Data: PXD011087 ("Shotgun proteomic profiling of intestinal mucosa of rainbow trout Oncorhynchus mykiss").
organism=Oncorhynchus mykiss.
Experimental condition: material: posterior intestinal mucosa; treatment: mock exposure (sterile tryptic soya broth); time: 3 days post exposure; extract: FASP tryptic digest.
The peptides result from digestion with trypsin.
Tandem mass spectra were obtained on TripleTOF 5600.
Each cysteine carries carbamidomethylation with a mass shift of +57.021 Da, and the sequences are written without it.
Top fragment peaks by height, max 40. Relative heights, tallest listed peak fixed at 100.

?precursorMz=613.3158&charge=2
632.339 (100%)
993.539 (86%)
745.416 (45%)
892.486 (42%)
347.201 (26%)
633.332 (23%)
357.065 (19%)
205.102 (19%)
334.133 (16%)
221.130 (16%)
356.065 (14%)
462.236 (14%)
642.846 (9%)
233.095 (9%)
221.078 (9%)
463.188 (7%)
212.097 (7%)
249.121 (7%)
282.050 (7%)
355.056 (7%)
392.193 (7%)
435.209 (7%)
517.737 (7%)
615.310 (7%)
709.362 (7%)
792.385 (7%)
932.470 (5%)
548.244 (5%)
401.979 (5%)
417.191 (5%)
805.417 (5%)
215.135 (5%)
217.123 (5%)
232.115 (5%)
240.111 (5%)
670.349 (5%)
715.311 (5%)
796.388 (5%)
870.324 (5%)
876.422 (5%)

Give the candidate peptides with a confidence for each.
TMTFLGIDTAR - 0.99

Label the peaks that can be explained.
mz,ion
347.20,y3 +TAR
462.24,y4 +D
632.34,y6 +GI
745.42,y7 +L
892.49,y8 +F
993.54,y9 +T
233.10,b2 +TM
615.31,y6-NH3
205.10,a2
221.13,int(TF-CO)
249.12,int(TF)